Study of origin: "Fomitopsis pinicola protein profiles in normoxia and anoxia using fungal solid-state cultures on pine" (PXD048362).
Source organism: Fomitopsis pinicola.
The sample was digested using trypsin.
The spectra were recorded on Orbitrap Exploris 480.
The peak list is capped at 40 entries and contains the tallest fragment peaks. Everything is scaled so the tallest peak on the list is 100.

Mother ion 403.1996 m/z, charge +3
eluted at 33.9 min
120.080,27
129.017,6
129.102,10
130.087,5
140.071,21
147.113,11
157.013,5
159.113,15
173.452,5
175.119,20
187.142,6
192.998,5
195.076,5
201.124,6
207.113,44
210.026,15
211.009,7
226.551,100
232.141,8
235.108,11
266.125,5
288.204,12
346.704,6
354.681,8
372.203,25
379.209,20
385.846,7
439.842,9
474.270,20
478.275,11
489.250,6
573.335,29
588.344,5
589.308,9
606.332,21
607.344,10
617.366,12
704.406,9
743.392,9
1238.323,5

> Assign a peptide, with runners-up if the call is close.
ETSFHQVFGR, secure

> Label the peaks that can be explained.
120.080 (F immonium), 175.119 (y1+), 232.141 (y2+), 372.203 (y6++), 379.209 (y3+), 478.275 (y4+), 489.250 (y8++), 589.308 (y5-NH3+), 606.332 (y5+), 743.392 (y6+)

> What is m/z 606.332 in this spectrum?
The identity of the m/z 606.332 peak is y5+: the last 5 residues (QVFGR), charge 1+.